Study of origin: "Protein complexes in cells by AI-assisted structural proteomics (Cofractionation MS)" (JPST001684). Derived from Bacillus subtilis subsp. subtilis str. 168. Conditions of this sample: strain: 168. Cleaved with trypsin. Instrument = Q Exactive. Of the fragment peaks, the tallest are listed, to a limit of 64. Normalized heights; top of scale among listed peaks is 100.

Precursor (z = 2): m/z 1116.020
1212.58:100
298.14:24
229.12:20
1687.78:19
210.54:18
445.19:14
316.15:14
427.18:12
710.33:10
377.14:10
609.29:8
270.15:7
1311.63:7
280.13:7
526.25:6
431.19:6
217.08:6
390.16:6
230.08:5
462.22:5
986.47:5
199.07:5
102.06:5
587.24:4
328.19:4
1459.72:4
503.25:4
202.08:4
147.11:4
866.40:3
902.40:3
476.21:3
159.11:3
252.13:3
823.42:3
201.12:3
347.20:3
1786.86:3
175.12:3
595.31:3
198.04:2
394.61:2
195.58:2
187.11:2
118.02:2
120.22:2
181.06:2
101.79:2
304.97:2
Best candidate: none found
Observed mass: 2230.025 Da